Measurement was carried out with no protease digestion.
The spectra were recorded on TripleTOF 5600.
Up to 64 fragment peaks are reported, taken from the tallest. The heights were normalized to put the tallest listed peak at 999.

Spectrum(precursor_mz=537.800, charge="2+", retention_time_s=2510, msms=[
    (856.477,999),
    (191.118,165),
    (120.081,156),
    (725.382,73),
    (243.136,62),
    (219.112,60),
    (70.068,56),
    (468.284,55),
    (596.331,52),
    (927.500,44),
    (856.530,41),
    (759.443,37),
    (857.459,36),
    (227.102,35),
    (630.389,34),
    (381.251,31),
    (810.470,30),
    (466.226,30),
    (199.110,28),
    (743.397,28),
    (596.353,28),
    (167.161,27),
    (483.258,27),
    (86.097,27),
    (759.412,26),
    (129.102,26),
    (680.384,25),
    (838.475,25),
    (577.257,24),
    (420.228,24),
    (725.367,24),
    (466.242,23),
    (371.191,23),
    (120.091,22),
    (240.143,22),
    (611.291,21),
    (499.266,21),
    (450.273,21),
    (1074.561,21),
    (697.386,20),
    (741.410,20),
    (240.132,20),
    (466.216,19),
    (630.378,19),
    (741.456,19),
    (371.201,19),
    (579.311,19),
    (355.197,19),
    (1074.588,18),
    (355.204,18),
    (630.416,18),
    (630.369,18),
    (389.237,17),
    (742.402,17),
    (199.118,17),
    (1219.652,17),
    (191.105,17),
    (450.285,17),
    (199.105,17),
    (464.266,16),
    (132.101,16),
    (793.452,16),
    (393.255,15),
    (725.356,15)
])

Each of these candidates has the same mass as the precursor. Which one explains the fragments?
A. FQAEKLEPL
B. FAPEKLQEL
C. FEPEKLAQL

FAPEKLQEL (B).

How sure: confident, 98%
Annotated peaks: 70.068 immonium P, 86.097 immonium L/I, 120.081 immonium F, 132.101 y1, 191.118 a2, 199.105 PE-CO internal, 219.112 b2, 227.102 PE internal, 243.136 y2-H2O, 355.197 PEK internal, 371.191 y3-H2O, 371.201 y6-H2O^2, 420.228 y7-NH3^2, 464.266 y8^2, 630.378 y5, 725.382 PEKLQE internal, 741.410 y6-H2O, 742.402 y6-NH3, 759.412 y6, 838.475 y7-H2O, 856.477 y7, 927.500 y8